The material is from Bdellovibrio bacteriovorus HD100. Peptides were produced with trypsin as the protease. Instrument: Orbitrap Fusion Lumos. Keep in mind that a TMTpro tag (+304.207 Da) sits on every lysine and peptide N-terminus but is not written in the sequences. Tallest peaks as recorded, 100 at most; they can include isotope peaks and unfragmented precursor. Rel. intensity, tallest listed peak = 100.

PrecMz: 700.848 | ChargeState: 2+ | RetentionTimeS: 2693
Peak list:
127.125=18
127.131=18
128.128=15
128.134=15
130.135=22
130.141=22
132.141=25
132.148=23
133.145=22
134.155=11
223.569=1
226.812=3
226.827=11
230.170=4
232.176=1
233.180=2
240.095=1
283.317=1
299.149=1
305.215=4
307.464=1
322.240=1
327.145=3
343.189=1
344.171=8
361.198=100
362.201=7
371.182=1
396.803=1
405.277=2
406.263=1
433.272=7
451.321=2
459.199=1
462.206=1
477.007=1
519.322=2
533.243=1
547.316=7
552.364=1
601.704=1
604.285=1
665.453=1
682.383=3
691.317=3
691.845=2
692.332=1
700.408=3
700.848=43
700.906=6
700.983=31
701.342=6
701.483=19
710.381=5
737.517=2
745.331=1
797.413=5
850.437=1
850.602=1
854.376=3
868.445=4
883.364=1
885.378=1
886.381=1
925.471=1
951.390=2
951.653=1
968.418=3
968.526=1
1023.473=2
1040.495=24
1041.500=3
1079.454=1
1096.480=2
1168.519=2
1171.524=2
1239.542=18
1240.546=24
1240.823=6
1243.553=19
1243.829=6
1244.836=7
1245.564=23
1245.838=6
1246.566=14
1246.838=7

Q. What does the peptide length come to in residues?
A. 9 residues in total.

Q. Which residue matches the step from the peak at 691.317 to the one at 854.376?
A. The gap equals 163.059 and corresponds to tyrosine (Y), which has a residue mass of 163.063.

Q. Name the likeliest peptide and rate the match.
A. QNYSAGDWR
Estimated probability: 0.99
Alternatives: none

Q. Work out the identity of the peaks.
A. 361.198 y2 | 700.848 p 2+ | 132.141 reporter | 1040.495 b7 | 132.148 reporter | 130.135 reporter | 130.141 reporter | 133.145 reporter | 127.131 reporter | 127.125 reporter | 128.128 reporter | 128.134 reporter | 134.155 reporter | 344.171 y2-NH3 | 547.316 b2 | 362.201 y2 13C | 433.272 b1 | 797.413 b4 | 710.381 b3 | 305.215 tag ion | 868.445 b5 | 968.418 y8 | 682.383 a3 | 691.317 y6 | 854.376 y7 | 1041.500 b7 13C | 405.277 a1 | 1023.473 b7-NH3 | 951.390 y8-NH3 | 519.322 a2 | 691.845 p-H2O 2+ | 604.285 y5 | 692.332 p-NH3 2+ | 925.471 b6 | 343.189 y2-H2O | 533.243 y4 | 459.199 y3-NH3 | 850.437 b5-H2O